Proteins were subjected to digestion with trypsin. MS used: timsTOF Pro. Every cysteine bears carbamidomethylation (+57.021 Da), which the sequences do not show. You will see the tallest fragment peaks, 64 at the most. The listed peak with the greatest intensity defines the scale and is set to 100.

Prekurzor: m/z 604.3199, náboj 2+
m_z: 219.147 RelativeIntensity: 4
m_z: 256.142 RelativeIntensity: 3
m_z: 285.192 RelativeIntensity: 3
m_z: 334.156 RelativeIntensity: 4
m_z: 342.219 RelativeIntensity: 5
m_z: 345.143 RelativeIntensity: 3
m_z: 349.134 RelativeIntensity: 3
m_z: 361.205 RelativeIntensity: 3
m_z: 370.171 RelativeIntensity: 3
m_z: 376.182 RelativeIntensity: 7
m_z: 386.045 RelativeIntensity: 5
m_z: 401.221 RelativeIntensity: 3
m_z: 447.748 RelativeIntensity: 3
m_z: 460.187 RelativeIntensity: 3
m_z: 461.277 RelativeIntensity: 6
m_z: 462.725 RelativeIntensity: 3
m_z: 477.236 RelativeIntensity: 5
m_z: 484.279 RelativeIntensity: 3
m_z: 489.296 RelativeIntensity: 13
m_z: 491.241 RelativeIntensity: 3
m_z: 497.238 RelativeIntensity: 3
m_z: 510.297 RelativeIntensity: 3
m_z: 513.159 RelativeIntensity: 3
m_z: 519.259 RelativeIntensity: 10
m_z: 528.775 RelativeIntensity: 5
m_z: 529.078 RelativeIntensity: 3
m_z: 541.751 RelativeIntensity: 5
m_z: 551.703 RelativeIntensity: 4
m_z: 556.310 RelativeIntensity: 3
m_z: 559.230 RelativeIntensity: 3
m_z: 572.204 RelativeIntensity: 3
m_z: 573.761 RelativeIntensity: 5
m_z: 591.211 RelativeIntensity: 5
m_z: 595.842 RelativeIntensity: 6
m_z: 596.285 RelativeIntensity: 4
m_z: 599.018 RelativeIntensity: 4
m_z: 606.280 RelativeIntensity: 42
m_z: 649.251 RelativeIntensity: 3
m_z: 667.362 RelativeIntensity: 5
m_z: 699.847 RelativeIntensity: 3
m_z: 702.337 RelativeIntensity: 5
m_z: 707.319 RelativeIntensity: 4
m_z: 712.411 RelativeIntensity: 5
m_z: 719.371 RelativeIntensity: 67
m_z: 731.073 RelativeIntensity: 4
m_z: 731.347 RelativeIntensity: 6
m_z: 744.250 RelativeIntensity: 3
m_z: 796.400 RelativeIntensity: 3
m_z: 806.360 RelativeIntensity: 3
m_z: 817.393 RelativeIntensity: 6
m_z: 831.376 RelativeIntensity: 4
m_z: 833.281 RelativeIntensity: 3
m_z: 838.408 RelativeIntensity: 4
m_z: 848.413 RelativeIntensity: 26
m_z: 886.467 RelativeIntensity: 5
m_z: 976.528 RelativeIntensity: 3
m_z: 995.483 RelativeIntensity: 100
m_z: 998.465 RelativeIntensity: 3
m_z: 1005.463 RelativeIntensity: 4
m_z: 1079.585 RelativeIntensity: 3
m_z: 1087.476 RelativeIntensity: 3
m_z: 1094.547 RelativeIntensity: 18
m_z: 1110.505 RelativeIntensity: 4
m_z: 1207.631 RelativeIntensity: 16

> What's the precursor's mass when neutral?
The expression (m/z − 1.00728) × 2 evaluates to 1206.625 Da.

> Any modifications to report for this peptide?
None to report.

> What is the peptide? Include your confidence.
IVFELSNETR
Estimated confidence: confident
Could also be: n/a

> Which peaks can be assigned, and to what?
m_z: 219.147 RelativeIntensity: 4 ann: none
m_z: 256.142 RelativeIntensity: 3 ann: none
m_z: 285.192 RelativeIntensity: 3 ann: none
m_z: 334.156 RelativeIntensity: 4 ann: none
m_z: 342.219 RelativeIntensity: 5 ann: b3-H2O
m_z: 345.143 RelativeIntensity: 3 ann: internal-NET
m_z: 349.134 RelativeIntensity: 3 ann: none
m_z: 361.205 RelativeIntensity: 3 ann: none
m_z: 370.171 RelativeIntensity: 3 ann: none
m_z: 376.182 RelativeIntensity: 7 ann: none
m_z: 386.045 RelativeIntensity: 5 ann: none
m_z: 401.221 RelativeIntensity: 3 ann: none
m_z: 447.748 RelativeIntensity: 3 ann: none
m_z: 460.187 RelativeIntensity: 3 ann: none
m_z: 461.277 RelativeIntensity: 6 ann: none
m_z: 462.725 RelativeIntensity: 3 ann: none
m_z: 477.236 RelativeIntensity: 5 ann: internal-FELS
m_z: 484.279 RelativeIntensity: 3 ann: none
m_z: 489.296 RelativeIntensity: 13 ann: none
m_z: 491.241 RelativeIntensity: 3 ann: none
m_z: 497.238 RelativeIntensity: 3 ann: none
m_z: 510.297 RelativeIntensity: 3 ann: none
m_z: 513.159 RelativeIntensity: 3 ann: none
m_z: 519.259 RelativeIntensity: 10 ann: y4
m_z: 528.775 RelativeIntensity: 5 ann: none
m_z: 529.078 RelativeIntensity: 3 ann: none
m_z: 541.751 RelativeIntensity: 5 ann: none
m_z: 551.703 RelativeIntensity: 4 ann: none
m_z: 556.310 RelativeIntensity: 3 ann: none
m_z: 559.230 RelativeIntensity: 3 ann: none
m_z: 572.204 RelativeIntensity: 3 ann: none
m_z: 573.761 RelativeIntensity: 5 ann: none
m_z: 591.211 RelativeIntensity: 5 ann: none
m_z: 595.842 RelativeIntensity: 6 ann: none
m_z: 596.285 RelativeIntensity: 4 ann: none
m_z: 599.018 RelativeIntensity: 4 ann: none
m_z: 606.280 RelativeIntensity: 42 ann: y5
m_z: 649.251 RelativeIntensity: 3 ann: none
m_z: 667.362 RelativeIntensity: 5 ann: none
m_z: 699.847 RelativeIntensity: 3 ann: none
m_z: 702.337 RelativeIntensity: 5 ann: y6-NH3
m_z: 707.319 RelativeIntensity: 4 ann: none
m_z: 712.411 RelativeIntensity: 5 ann: none
m_z: 719.371 RelativeIntensity: 67 ann: y6
m_z: 731.073 RelativeIntensity: 4 ann: none
m_z: 731.347 RelativeIntensity: 6 ann: none
m_z: 744.250 RelativeIntensity: 3 ann: none
m_z: 796.400 RelativeIntensity: 3 ann: none
m_z: 806.360 RelativeIntensity: 3 ann: none
m_z: 817.393 RelativeIntensity: 6 ann: none
m_z: 831.376 RelativeIntensity: 4 ann: y7-NH3
m_z: 833.281 RelativeIntensity: 3 ann: none
m_z: 838.408 RelativeIntensity: 4 ann: none
m_z: 848.413 RelativeIntensity: 26 ann: y7
m_z: 886.467 RelativeIntensity: 5 ann: none
m_z: 976.528 RelativeIntensity: 3 ann: none
m_z: 995.483 RelativeIntensity: 100 ann: y8
m_z: 998.465 RelativeIntensity: 3 ann: none
m_z: 1005.463 RelativeIntensity: 4 ann: none
m_z: 1079.585 RelativeIntensity: 3 ann: none
m_z: 1087.476 RelativeIntensity: 3 ann: none
m_z: 1094.547 RelativeIntensity: 18 ann: y9
m_z: 1110.505 RelativeIntensity: 4 ann: none
m_z: 1207.631 RelativeIntensity: 16 ann: parent